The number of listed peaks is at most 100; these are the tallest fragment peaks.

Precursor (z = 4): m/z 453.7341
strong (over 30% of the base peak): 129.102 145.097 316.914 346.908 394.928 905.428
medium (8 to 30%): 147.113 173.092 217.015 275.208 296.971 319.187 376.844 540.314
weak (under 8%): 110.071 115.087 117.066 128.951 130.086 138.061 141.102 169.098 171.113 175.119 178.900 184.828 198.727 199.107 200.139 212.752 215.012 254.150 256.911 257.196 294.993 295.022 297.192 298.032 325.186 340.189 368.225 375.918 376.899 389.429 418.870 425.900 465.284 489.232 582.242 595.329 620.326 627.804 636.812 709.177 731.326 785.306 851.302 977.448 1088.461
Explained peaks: 147.113 (y1); 275.208 (y2); 620.326 (y5); 977.448 (y10); 489.232 (y10++); 636.812 (y13++); 173.092 (b2); 540.314 (b6); 319.187 (b7++); 129.102 (y1-H2O); 130.086 (y1-NH3); 257.196 (y2-H2O); 627.804 (y13-H2O++); 145.097 (a2)
First choice: TAAKPAPPTGGGDADTEKK - 90%
Mods: none
Mass error: +0.7 ppm
Cleavages seen: 7 of 18
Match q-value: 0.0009
Precursor neutral mass: 1810.907 Da

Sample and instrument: Species in the dataset: Spodoptera frugiperda and Trichoplusia ni. Sample conditions: strain: Sf21; material: cells; extract: tryptic peptides, high pH reversed-phase prefractionated; method: MaxQuant Andromeda peak list, HCD FTMS. Peptides were produced with trypsin as the protease. The peak lists were processed by MaxQuant, which moves fragments of known charge to their 1+ m/z.